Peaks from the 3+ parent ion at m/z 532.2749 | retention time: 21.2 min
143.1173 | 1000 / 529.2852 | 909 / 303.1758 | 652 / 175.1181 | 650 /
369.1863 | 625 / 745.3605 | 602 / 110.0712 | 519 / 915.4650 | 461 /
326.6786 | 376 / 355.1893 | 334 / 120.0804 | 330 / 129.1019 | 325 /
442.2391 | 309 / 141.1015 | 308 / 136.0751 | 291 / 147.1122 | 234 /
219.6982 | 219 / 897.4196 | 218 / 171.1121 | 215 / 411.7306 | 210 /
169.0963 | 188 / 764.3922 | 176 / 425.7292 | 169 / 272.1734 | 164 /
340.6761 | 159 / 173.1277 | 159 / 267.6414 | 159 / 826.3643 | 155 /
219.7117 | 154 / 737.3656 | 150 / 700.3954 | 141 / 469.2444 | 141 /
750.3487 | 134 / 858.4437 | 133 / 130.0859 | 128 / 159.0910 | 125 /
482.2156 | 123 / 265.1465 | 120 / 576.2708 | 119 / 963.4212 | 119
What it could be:
#1 LGRDTHGLSEPAWR: 0.99
Molecular formula: C69H107N23O21
Mass error: +1.1 ppm
Bond coverage: 8 of 13
Termini: one end was not made by the enzyme
Peak assignments: 110.0712 = Imm-H; 141.1015 = int PA-CO; 143.1173 = a2; 159.0910 = Imm-W; 169.0963 = int PA; 171.1121 = b2; 175.1181 = y1; 265.1465 = y4(2+); 340.6761 = b6(2+); 369.1863 = b7(2+); 425.7292 = b8(2+); 442.2391 = b4; 469.2444 = b9(2+); 529.2852 = y4; 737.3656 = b7; 745.3605 = y6; 858.4437 = y7; 915.4650 = y8

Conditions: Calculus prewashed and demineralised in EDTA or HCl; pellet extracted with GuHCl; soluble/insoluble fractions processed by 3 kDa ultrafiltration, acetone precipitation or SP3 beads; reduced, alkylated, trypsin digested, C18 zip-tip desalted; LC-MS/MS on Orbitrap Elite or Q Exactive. Sample details: organism: Homo sapiens; material: ancient dental calculus; protein fraction: insoluble (GuHCl). Enzyme: trypsin.